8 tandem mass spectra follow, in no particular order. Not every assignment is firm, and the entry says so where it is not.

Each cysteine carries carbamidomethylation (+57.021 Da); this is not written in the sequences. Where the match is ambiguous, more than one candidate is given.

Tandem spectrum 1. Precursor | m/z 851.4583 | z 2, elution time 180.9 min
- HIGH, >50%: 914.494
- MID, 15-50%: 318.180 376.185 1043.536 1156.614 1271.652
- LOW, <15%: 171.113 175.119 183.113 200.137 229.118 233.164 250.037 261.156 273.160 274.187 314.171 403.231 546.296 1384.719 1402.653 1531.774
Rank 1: no peptide assigned

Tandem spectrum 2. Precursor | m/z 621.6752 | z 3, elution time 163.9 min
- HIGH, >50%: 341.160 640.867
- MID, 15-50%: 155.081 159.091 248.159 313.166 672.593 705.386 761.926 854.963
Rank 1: GPWLEPLRGPNGLD[Methyl]LSK
Est. probability: 0.15
Also possible: GPWLEPLR[Methyl]GPNGLDLSK (0.10); GPWLEPLRGPNGLDLSK[Methyl] (0.05)
Peak identities (first sequence):
b(2): 155.081
immonium W: 159.091
a(3): 313.166
b(3): 341.160
y(12)(2+): 640.867
y(13)(2+): 705.386
y(14)(2+): 761.926
y(15)(2+): 854.963

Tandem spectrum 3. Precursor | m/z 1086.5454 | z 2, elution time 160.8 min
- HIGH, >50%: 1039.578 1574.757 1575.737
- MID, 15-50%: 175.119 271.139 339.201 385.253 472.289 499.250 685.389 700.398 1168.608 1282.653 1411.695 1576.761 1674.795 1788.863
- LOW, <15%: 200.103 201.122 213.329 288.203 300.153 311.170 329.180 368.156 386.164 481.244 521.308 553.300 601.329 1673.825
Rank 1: AGAALDVYENEPLEVESPLR
Est. probability: 0.99
Molecular formula: C95H150N24O34
Intensity explained: 66%
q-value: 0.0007
Order taken from the database: A1-A3, P12-E14
Peak identities:
y(1): 175.119
b(3): 200.103
b(4): 271.139
y(2): 288.203
internal ALD: 300.153
y(3): 385.253
y(4): 472.289
b(6)-H2O: 481.244
b(6): 499.250
y(5): 601.329
y(6): 700.398
y(9): 1039.578
y(10): 1168.608
y(11): 1282.653
y(12): 1411.695
y(13): 1574.757
y(14): 1673.825
y(15): 1788.863

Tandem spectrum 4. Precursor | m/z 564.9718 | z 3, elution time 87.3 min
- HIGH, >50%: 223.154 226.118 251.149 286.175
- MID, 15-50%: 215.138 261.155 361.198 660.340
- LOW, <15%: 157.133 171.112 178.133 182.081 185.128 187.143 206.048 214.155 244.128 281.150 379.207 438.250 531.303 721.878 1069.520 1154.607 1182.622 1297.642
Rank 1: unknown

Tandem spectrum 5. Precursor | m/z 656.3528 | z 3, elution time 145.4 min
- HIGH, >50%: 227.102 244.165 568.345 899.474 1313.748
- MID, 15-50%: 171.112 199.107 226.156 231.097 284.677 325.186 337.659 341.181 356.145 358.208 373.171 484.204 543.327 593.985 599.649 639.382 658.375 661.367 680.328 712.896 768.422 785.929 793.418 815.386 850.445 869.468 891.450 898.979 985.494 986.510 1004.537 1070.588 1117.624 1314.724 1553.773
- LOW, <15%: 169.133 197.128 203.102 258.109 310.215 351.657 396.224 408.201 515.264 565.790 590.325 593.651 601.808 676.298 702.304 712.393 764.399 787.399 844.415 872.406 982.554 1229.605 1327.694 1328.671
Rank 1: VAPEEQPVLLTEAPLNPK and a sodium ion in place of a proton (+21.982 Da), position not fixed by the fragments
Est. probability: 0.90
Peak identities:
b(2): 171.112
y(2)-H2O: 226.156
y(2): 244.165
y(5)(2+): 284.677
internal QPV: 325.186
y(3)-NH3: 341.181
y(3): 358.208
internal APLN: 396.224
y(5): 568.345
y(16)(3+): 599.649
y(6): 639.382
b(6): 676.298
internal PEE[Cation:Na]QPV: 702.304
y(7): 768.422
y(14)(2+): 785.929
a(8): 844.415
y(15)(2+): 850.445
y(8): 869.468
b(8): 872.406
y(16)(2+): 898.979
y(16)(2+) iso1: 899.474
y(9): 982.554
b(9): 985.494
b(12): 1328.671

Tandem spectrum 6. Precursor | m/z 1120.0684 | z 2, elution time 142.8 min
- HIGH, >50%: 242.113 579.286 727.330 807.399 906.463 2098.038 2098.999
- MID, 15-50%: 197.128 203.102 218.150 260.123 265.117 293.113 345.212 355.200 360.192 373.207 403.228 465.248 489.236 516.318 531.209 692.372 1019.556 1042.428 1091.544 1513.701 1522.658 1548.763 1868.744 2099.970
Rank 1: unknown

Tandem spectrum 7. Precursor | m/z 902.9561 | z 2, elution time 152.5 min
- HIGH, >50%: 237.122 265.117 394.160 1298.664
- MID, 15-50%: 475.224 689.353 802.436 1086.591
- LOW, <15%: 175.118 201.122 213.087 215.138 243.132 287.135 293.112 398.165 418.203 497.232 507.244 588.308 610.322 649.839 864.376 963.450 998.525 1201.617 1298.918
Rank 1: no reliable match

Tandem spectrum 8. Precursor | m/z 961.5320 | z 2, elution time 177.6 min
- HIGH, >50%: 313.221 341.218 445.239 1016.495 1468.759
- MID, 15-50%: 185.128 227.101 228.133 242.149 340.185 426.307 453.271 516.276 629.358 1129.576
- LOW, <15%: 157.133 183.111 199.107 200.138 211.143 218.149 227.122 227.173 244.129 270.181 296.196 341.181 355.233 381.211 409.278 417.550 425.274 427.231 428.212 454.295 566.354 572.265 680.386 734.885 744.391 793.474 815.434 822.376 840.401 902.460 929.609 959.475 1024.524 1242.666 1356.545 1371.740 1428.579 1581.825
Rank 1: IAGVLPELIGGSADLAPSNK
Est. probability: 0.99
Molecular formula: C85H144N22O28
Intensity explained: 87%
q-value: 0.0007
Order taken from the database: I1-A2, P6-E7, P17-K20
Peak identities:
a(2): 157.133
b(2): 185.128
internal PE-CO: 199.107
internal LP: 211.143
internal PE: 227.101
internal LI: 227.173
internal AGV: 228.133
b(3): 242.149
y(2)-NH3: 244.129
internal GVL: 270.181
a(4): 313.221
internal LPE: 340.185
b(4): 341.218
a(5): 426.307
y(4)-H2O: 427.231
y(4)-NH3: 428.212
y(4): 445.239
internal LPEL: 453.271
b(5): 454.295
y(5): 516.276
y(6): 629.358
b(7): 680.386
y(15)(2+): 734.885
y(7): 744.391
b(8): 793.474
y(8): 815.434
y(9): 902.460
y(10): 959.475
y(11): 1016.495
y(12): 1129.576
y(13): 1242.666
y(15): 1468.759
y(16): 1581.825

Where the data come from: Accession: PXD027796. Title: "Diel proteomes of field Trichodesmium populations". For digestion, trypsin was used. Instrument of acquisition: Q Exactive HF.